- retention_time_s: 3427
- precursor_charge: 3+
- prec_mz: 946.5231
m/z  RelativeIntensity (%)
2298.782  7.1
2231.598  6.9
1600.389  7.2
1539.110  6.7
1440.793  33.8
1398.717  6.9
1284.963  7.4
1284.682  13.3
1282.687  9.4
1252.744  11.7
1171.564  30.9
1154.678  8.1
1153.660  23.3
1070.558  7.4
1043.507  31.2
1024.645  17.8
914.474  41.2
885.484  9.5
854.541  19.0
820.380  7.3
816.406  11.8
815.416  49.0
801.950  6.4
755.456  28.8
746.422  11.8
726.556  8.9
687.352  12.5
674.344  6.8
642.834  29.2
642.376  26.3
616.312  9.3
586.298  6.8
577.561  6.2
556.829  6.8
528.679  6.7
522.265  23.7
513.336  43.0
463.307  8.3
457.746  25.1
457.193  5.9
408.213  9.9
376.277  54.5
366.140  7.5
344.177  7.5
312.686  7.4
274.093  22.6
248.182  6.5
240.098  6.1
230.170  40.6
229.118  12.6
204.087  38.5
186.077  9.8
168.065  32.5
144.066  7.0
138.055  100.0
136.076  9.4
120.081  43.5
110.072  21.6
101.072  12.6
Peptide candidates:
1. (tmt)-EQEAQVEQLLGMVEGLVLEHK(tmt) | almost certain
Modified residues: a TMT 6/10/11-plex tag on the N-terminus and a TMT 6/10/11-plex tag on K21
Elemental formula: C119[13C]8H211N29[15N]2O39S
Intensity explained: 50%
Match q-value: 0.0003
From protein: GTPase IMAP family member 1 (GIMAP1, Q8WWP7)
Location: 196-216
Observed mass: 2836.547 Da
Fragment annotation: immonium Q (101.072) | immonium H (110.072) | internal VE (229.118) | intact tag (230.170) | y3-H2O^2 (312.686) | y1 (376.277) | y2 (513.336) | b3 (616.312) | y3 (642.376) | b4 (687.352) | y4 (755.456) | b5 (815.416) | y5 (854.541) | b6 (914.474) | y7 (1024.645) | b7 (1043.507) | y8 (1153.660) | b8 (1171.564) | y9 (1252.744) | b9 (1284.682) | y11 (1440.793)

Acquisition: Biological source: Homo sapiens. Enzyme: trypsin. Mass spectrometer: Q Exactive. Fragmentation method: HCD.